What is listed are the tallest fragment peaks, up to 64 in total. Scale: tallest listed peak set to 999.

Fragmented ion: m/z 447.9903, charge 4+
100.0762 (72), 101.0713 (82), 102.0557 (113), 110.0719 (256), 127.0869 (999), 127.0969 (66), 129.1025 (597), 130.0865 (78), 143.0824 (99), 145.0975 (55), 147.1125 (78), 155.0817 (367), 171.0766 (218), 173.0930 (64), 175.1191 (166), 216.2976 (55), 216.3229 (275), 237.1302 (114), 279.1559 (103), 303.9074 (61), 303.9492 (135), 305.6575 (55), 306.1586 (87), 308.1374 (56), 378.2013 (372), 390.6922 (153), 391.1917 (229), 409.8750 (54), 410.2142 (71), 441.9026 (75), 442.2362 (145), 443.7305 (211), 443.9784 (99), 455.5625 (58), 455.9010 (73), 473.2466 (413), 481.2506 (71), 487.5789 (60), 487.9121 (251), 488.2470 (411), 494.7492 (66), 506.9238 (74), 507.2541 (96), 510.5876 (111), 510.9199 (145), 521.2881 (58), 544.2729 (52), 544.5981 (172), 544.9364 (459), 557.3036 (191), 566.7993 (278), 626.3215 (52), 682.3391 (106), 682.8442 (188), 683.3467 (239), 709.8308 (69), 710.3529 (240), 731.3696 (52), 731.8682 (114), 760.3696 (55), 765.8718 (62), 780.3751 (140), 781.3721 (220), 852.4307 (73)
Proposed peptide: KLQGTEPRPSSSSMKR [strong, 90%]
Modified residues: none
Chemical formula: C73H129N25O25S
Theoretical neutral mass: 1787.9312 Da
Error: +0.5 ppm
Matched intensity: 17%
Protein's organism: Mus musculus
Order not shown by the fragments: K1-Q3, G4-E6, P7-S12, S13-K15
Matched peaks: 101.0713 imm. Q, 102.0557 imm. E, 175.1191 y1, 378.2013 y10+++, 443.7305 precursor-NH3++++, 443.9784 precursor-NH3++++ isotope, 521.2881 y4, 566.7993 y10++, 626.3215 b12-NH3++, 710.3529 y13++, 765.8718 y14-NH3++

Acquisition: This sample is of Mus musculus origin. Experimental condition: genotype: wild type; health: healthy. The digesting enzyme was trypsin. How were the spectra acquired? On Q Exactive HF-X, using HCD.